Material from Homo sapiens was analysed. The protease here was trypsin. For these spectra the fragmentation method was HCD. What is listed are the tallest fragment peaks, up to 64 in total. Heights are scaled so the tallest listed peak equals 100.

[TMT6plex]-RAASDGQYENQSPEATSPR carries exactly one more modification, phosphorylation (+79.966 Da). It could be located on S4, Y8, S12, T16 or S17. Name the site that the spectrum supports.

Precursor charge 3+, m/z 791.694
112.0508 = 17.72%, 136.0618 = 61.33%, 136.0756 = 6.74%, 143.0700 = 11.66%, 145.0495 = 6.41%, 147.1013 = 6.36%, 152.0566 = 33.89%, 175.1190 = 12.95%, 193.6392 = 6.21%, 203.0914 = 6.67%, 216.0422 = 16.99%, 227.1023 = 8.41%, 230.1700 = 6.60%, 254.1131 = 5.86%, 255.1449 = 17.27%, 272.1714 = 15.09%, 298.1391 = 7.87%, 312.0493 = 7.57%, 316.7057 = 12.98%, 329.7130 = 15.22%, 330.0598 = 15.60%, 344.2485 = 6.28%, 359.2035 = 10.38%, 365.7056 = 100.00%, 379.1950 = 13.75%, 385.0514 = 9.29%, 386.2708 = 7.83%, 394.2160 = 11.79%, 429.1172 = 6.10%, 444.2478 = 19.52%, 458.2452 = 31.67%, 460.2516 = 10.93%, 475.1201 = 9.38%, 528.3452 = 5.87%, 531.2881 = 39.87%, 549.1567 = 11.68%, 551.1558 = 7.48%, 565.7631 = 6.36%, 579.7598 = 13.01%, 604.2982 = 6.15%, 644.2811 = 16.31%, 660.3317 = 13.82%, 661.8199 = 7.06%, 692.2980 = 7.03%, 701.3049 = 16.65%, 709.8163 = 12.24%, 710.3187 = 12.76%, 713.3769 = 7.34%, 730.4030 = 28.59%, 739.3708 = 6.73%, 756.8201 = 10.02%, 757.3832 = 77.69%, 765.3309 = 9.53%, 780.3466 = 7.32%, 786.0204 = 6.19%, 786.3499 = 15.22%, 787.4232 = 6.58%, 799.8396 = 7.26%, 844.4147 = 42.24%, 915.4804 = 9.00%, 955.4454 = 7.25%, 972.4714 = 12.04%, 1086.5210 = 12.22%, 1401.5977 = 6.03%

Fits Y8, not S4: b5++ at 365.7056, b7++ at 458.2452 and b5+ at 730.4030. Placement on Y8 fits b9++ at 644.2811, b10++ at 701.3049 and y8+ at 844.4147; placement on S12 does not. Ion(s) y5+ at 531.2881, y7+ at 757.3832 and y8+ at 844.4147: match for Y8, no match for T16. Site: Y8. Peptide: [TMT6plex]-RAASDGQY[Phospho]ENQSPEATSPR.

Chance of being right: 99%
Ion assignments: immonium Y at 136.0756 | y1+ at 175.1190 | b1++ at 193.6392 | immonium Y(ph) at 216.0422 | PE internal at 227.1023 | cleaved tag at 230.1700 | y2-NH3+ at 255.1449 | y2+ at 272.1714 | PEA internal at 298.1391 | y3+ at 359.2035 | b5++ at 365.7056 | y7++ at 379.1950 | b1+ at 386.2708 | b6++ at 394.2160 | GQY[Phospho] internal at 429.1172 | b7++ at 458.2452 | y4+ at 460.2516 | b3+ at 528.3452 | y5+ at 531.2881 | b8++ at 579.7598 | b9++ at 644.2811 | y6+ at 660.3317 | b10-H2O++ at 692.2980 | b10++ at 701.3049 | b5-NH3+ at 713.3769 | b5+ at 730.4030 | y7-H2O+ at 739.3708 | b11-NH3++ at 756.8201 | y7+ at 757.3832 | b11++ at 765.3309 | precursor-NH3+++ at 786.0204 | precursor-NH3+++ isotope at 786.3499 | b6+ at 787.4232 | b12-H2O++ at 799.8396 | y8+ at 844.4147 | b7+ at 915.4804 | y9-NH3+ at 955.4454 | y9+ at 972.4714 | y10+ at 1086.5210 | b10+ at 1401.5977